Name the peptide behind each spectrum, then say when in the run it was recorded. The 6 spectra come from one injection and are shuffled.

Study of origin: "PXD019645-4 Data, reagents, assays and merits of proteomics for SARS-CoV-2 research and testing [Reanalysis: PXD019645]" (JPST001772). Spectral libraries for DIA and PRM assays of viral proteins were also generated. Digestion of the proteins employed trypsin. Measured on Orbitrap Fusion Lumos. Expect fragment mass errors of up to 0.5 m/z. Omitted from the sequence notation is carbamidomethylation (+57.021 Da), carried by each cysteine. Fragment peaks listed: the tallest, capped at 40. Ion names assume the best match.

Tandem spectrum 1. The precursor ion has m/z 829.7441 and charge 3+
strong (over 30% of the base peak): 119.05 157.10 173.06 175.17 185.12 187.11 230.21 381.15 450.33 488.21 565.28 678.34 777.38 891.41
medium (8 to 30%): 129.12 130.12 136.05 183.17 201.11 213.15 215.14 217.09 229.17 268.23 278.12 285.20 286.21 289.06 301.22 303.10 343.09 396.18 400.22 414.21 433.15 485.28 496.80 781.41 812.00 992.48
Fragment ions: [(175.17, "y1 +R"), (303.10, "y2 +K"), (450.33, "y3 +F"), (565.28, "y4 +D"), (678.34, "y5 +L"), (777.38, "y6 +V"), (891.41, "y7 +N"), (992.48, "y8 +T"), (496.80, "y8^2"), (812.00, "y14^2"), (185.12, "b2 +AL"), (414.21, "b4 +TQ"), (485.28, "b5 +A"), (285.20, "y2-H2O"), (268.23, "b3-H2O"), (396.18, "b4-H2O"), (157.10, "a2 or y1-H2O"), (433.15, "y3-NH3 or b8^2"), (136.05, "Y immonium")]
Top hit: ALTQACGYSEAETLTNVLDFKR [99%]
Retention time: 13.2 min

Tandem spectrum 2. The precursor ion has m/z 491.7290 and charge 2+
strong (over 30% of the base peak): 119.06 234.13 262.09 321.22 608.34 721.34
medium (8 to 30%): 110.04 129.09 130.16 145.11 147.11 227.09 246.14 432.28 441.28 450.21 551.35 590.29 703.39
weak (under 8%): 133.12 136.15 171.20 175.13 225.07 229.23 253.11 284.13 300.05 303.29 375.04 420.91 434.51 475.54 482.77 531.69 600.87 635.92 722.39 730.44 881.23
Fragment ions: [(147.11, "y1 +K"), (321.22, "y3 +SS"), (450.21, "y4 +E"), (551.35, "y5 +T"), (608.34, "y6 +G"), (721.34, "y7 +L"), (441.28, "y8^2 +C"), (262.09, "b2 +TC"), (375.04, "b3 +L"), (129.09, "y1-H2O"), (303.29, "y3-H2O"), (590.29, "y6-H2O"), (703.39, "y7-H2O"), (234.13, "y2 or a2"), (482.77, "precursor-H2O^2"), (722.39, "y7 13C")]
Top hit: TCLGTESSK [99%]
Retention time: 3.3 min

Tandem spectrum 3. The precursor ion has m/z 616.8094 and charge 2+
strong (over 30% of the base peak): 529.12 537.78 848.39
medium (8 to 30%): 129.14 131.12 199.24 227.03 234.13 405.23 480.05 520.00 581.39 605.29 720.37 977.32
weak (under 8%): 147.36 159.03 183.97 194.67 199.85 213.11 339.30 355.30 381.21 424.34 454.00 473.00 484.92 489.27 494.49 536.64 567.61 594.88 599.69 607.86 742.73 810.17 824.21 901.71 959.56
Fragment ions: [(234.13, "y2 +SK"), (405.23, "y4 +GN"), (605.29, "y6 +SL"), (720.37, "y7 +D"), (848.39, "y8 +K"), (977.32, "y9 +E"), (489.27, "y9^2"), (537.78, "y10^2 +P"), (581.39, "y11^2 +S"), (159.03, "b2 +AS"), (129.14, "y1-H2O"), (959.56, "y9-H2O"), (131.12, "a2"), (607.86, "precursor-H2O^2")]
Top hit: ASPEKDSLGNSK [99%]
Retention time: 2.7 min

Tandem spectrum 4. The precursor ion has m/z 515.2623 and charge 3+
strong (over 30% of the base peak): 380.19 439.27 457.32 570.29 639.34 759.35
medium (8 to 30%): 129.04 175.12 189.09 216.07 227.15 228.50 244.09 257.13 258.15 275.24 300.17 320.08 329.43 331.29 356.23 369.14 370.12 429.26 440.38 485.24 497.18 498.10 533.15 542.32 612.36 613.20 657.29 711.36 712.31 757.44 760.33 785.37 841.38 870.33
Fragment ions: [(275.24, "y2 +QK"), (533.15, "y4 +EE"), (759.35, "y6 +PE"), (380.19, "y6^2"), (370.12, "b4"), (457.32, "b5 +S"), (570.29, "b6 +L"), (657.29, "b7 +S"), (329.43, "b7^2"), (785.37, "b8 +Q"), (257.13, "y2-H2O"), (870.33, "y7-NH3"), (439.27, "b5-H2O"), (639.34, "b7-H2O"), (497.18, "b10-H2O^2"), (542.32, "a6"), (129.04, "a1 or y1-H2O"), (440.38, "b5-H2O 13C"), (760.33, "y6 13C")]
Top hit: RAAASLSQPEEEQK [99%]
Retention time: 3.8 min

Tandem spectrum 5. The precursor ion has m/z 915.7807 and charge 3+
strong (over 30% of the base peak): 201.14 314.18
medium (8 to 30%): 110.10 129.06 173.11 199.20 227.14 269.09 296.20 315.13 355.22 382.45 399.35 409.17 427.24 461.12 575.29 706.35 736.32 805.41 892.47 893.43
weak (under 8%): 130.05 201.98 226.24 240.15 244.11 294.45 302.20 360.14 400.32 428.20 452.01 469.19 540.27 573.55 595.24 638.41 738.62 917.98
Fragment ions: [(360.14, "y3 +GQR"), (461.12, "y4 +T"), (575.29, "y5 +N"), (706.35, "y6 +M"), (805.41, "y7 +V"), (892.47, "y8 +S"), (595.24, "y10^2 +HC"), (736.32, "y20^3"), (201.14, "b2 +SL"), (314.18, "b3 +L"), (427.24, "b4 +L"), (540.27, "b5 +L"), (296.20, "b3-H2O"), (173.11, "a2"), (399.35, "a4"), (110.10, "H immonium"), (428.20, "b4 13C"), (893.43, "y8 13C")]
Top hit: SLLLLPEKNESSSASHCSVMNTGQR [99%]
Retention time: 8.4 min

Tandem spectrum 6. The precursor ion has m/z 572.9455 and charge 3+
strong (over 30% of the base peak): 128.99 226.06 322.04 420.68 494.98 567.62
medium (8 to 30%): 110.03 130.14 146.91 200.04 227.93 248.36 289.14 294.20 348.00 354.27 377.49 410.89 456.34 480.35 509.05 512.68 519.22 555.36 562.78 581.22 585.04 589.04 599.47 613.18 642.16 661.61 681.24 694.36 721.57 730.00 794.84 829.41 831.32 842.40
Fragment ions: [(248.36, "y2 +TK"), (377.49, "y3 +E"), (322.04, "y5^2 +HK"), (110.03, "H immonium")]
Top hit: KNIEQMDTDHKETK [99%]
Retention time: 2.5 min